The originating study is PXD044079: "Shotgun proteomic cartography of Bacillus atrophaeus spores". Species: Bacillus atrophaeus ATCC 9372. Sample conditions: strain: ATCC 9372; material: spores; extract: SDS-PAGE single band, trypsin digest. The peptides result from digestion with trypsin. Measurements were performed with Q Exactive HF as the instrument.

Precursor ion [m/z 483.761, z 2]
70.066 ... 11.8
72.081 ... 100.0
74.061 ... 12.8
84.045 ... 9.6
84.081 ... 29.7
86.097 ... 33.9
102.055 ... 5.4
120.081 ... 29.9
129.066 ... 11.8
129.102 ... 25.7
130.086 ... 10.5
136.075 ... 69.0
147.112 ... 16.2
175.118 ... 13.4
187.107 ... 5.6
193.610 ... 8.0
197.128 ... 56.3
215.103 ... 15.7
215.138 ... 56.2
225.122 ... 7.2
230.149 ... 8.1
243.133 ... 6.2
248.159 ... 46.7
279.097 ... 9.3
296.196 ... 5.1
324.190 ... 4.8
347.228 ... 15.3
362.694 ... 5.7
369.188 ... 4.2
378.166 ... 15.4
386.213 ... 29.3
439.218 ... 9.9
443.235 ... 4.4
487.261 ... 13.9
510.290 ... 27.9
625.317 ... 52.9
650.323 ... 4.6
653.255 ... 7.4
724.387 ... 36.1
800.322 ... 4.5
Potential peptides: {"EIVDYVTK": 0.99}
Molecular formula: C44H71N9O15 | Monoisotopic mass: 965.5070 Da | Explained intensity: 76% | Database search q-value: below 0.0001 | Observed mass: 965.507 Da
Fragment matches: Imm-V at 72.081, Imm-T at 74.061, Imm-E-H2O at 84.045, Imm-K-NH3 at 84.081, Imm-L/I at 86.097, a1+ at 102.055, y1-H2O+ at 129.102, y1-NH3+ at 130.086, Imm-Y at 136.075, y1+ at 147.112, internal VD-CO at 187.107, internal VD at 215.103, a2+ at 215.138, b2-H2O+ at 225.122, y2-H2O+ at 230.149, b2+ at 243.133, y2+ at 248.159, internal DY at 279.097, b3-H2O+ at 324.190, y3+ at 347.228, y6++ at 362.694, internal VDY at 378.166, b4-H2O+ at 439.218, y4+ at 510.290, y5+ at 625.317, y6+ at 724.387